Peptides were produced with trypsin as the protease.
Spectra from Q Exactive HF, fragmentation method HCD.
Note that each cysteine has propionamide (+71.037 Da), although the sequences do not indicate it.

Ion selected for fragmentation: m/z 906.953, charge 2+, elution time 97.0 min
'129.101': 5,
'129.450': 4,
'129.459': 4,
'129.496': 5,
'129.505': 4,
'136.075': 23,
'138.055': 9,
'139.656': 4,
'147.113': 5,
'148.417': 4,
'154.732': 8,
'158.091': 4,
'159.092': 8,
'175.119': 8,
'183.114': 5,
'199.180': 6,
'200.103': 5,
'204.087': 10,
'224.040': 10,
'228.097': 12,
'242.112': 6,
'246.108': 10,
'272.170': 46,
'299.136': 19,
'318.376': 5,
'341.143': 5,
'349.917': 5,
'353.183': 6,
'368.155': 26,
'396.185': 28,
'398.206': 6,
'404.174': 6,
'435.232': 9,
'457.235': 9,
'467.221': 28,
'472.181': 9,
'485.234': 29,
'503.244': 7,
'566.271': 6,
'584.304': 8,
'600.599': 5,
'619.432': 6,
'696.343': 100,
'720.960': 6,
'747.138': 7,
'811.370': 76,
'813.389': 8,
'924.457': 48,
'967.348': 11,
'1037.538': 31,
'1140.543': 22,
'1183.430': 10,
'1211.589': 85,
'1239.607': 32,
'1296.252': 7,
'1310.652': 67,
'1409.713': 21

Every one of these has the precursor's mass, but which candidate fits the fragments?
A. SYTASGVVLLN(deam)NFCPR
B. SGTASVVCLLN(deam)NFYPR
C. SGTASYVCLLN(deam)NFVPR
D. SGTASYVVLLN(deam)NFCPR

Answer: B (SGTASVVCLLN(deam)NFYPR). Number of matched b and y ions: 2 for A, 13 for B, 5 for C and 5 for D.

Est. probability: 0.98
Matched peaks: 696.343 y5, 1211.589 y9, 811.370 y6, 1310.652 y10, 924.457 y7, 272.170 y2, 1037.538 y8, 485.234 b6-H2O, 136.075 Y immonium, 1409.713 y11, 299.136 b4-H2O, 228.097 b3-H2O, 246.108 b3, 435.232 y3, 175.119 y1, 584.304 b7-H2O, 503.244 b6, 404.174 b5, 158.091 y1-NH3